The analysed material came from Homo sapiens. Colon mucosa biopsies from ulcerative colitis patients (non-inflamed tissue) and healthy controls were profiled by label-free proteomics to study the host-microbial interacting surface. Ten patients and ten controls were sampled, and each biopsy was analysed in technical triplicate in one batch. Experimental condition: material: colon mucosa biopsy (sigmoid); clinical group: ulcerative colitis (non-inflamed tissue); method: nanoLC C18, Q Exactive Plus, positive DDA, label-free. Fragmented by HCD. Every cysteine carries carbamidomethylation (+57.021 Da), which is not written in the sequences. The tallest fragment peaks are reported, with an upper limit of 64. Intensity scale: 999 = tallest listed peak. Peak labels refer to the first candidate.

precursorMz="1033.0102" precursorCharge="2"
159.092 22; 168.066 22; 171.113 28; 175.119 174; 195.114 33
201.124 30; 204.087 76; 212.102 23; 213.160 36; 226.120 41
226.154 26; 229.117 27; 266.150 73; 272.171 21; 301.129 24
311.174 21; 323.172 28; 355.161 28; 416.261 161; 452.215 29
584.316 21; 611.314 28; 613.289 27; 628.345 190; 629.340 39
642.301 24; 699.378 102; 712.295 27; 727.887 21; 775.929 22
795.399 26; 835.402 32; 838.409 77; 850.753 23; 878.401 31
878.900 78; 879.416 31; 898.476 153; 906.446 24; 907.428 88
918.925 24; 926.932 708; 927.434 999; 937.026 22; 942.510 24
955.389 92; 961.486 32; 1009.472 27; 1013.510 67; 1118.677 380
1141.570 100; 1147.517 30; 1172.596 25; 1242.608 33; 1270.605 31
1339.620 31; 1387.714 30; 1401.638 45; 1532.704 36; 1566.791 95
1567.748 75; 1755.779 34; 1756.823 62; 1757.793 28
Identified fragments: 175.119: y1 +R; 416.261: y3 +LQ; 628.345: y5 +PD; 699.378: y6 +A; 898.476: y8 +AQ; 1013.510: y9 +D; 1141.570: y10 +Q; 1270.605: y11 +E; 1401.638: y12 +M; 1755.779: y16; 878.401: y16^2; 926.932: y17^2 +P; 213.160: b2 +VL; 795.399: b8; 611.314: y5-17; 906.446: b9-18; 226.120: int PAG; 266.150: int PPA; 323.172: int PPAG; 355.161: int PAGE; 452.215: int PPAGE; 927.434: y17^2 isotope
First choice: VLPPAGEMEQDAQAPDLQR
Assignment confidence: 99%
Modifications: none | Molecular formula: C87H141N25O31S | Bond coverage: 11 of 18 | Protein match: 28S rRNA (cytosine(4447)-C(5))-methyltransferase (NOP2, P46087) | Protein positions: 220-238 | Taxon: Homo sapiens | Observed mass: 2064.006 Da | Order not shown by the fragments: V1-L2, P4-E7, A12-Q13, P15-D16, L17-Q18